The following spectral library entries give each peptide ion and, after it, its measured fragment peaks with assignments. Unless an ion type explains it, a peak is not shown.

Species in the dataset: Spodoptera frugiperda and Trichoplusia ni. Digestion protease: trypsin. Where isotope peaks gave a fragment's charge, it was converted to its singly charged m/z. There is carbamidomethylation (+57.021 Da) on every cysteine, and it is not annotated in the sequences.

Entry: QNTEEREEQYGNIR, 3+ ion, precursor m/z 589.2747
  (136.0759, 10000) <imm(Y)>
  (158.0926, 2117) <y1-NH3>
  (175.1193, 6970) <y1>
  (225.0986, 2307) <b2-H2O>
  (226.0825, 2736) <b2-NH3>
  (459.2669, 8016) <y4>
  (582.7925, 2407) <y9(2+)>
  (622.3317, 7500) <y5>
  (733.3627, 1986) <y6-NH3>
  (750.3893, 2847) <y6>
  (1276.6023, 2824) <y10-NH3>
  (1293.6196, 7636) <y10>
  (1404.6475, 2969) <y11-H2O>
  (1422.6624, 5408) <y11>
  (1523.7089, 8976) <y12>
  (1637.7524, 4230) <y13>
Estimated confidence: very strong, 99%

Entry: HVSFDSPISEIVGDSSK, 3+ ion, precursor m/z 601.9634
  (110.0716, 2367) <imm(H)>
  (120.0810, 905) <imm(F)>
  (129.1024, 1729) <y1-H2O>
  (130.0864, 732) <y1-NH3>
  (147.1129, 1742) <y1>
  (189.0870, 1213) <internal-SE-CO>
  (199.0714, 662) <internal-SE-H2O>
  (209.1398, 2798) <a2>
  (217.0819, 2986) <internal-SE>
  (234.1449, 1846) <y2>
  (237.1346, 4424) <b2>
  (280.1657, 1813) <internal-SPI-H2O>
  (298.1754, 683) <internal-SPI>
  (321.1769, 4570) <y3>
  (324.1649, 703) <b3>
  (330.1653, 1864) <internal-ISE>
  (436.2051, 1504) <y4>
  (453.2256, 798) <b4-H2O>
  (471.2360, 862) <b4>
  (475.2146, 667) <y5-H2O>
  (493.2255, 7495) <y5>
  (586.2624, 2830) <b5>
  (592.2937, 7725) <y6>
  (645.2977, 1167) <a6>
  (655.2831, 10000) <b6-H2O>
  (673.2935, 9604) <b6>
  (705.3774, 3274) <y7>
  (742.3516, 852) <b14(2+)>
  (752.3364, 1683) <b7-H2O>
  (770.3455, 2030) <b7>
  (834.4198, 1331) <y8>
  (883.4294, 1383) <b8>
  (921.4519, 4873) <y9>
  (952.4517, 1801) <b9-H2O>
  (1081.4946, 972) <b10-H2O>
  (1099.5045, 1418) <b10>
Estimated confidence: very strong, 99%

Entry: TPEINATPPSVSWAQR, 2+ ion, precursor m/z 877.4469
  (159.0916, 470) <imm(W)>
  (171.1129, 999) <a2>
  (175.1191, 989) <y1>
  (199.1078, 1812) <b2>
  (227.1027, 1699) <internal-PE>
  (310.1398, 764) <b3-H2O>
  (328.1505, 3701) <b3>
  (340.1872, 928) <internal-PEI>
  (413.2401, 786) <a4>
  (441.2344, 916) <b4>
  (454.2292, 509) <internal-PEIN>
  (555.2784, 512) <b5>
  (608.3004, 677) <b6-H2O>
  (626.3156, 626) <b6>
  (647.3226, 499) <y5>
  (709.3481, 467) <b7-H2O>
  (930.4805, 953) <y8>
  (1010.5076, 787) <y9-NH3>
  (1027.5319, 10000) <y9>
  (1128.5800, 1990) <y10>
  (1199.6172, 1342) <y11>
  (1313.6609, 2350) <y12>
  (1426.7383, 563) <y13>
Estimated confidence: very strong, 99%